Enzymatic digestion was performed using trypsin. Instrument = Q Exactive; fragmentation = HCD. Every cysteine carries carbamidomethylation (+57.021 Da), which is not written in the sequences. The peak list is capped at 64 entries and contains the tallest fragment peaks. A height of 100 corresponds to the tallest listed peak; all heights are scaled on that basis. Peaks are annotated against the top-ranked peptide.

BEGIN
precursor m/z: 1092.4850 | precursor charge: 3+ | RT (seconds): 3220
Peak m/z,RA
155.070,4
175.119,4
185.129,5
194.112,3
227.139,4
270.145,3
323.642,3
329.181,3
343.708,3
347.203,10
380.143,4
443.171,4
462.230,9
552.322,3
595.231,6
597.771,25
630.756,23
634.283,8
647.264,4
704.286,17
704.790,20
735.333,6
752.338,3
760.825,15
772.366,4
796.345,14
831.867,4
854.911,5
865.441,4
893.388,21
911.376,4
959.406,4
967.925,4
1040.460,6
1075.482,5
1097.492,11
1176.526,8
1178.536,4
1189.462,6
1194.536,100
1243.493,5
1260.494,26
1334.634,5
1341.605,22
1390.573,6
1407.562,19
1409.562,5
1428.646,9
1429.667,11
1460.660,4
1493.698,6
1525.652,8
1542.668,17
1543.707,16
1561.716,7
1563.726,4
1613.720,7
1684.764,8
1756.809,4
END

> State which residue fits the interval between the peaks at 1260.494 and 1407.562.
The observed gap, 147.068, agrees with the residue mass of phenylalanine (F), 147.068.

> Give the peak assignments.
y1+ (175.119), y3+ (347.203), y4+ (462.230), y6+ (634.283), y7+ (735.333), y9+ (893.388), y10+ (1040.460), y11+ (1097.492), y12+ (1194.536), y12++ (597.771), y13+ (1341.605), y14+ (1428.646), y15+ (1542.668), y16+ (1613.720), y17+ (1684.764), b4+ (443.171), b6+ (647.264), b8+ (911.376), b10+ (1189.462), b11+ (1260.494), b12+ (1407.562), y12-H2O+ (1176.526), y15-NH3+ (1525.652), b11-NH3+ (1243.493), IA internal (185.129), TYD internal (380.143)

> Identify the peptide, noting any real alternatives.
1. CPANGFYTYDAFIAAANSFPGFGTTGDDTAR (0.95)

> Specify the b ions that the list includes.
b4, b6, b8, b10, b11 and b12.

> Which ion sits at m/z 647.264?
m/z: 647.264 | Ion: b6+ | Description: the first 6 residues (CPANGF), charge 1+

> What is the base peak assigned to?
The m/z 1194.536 peak is y12+, meaning the last 12 residues (PGFGTTGDDTAR), charge 1+.

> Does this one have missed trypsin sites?
No, none.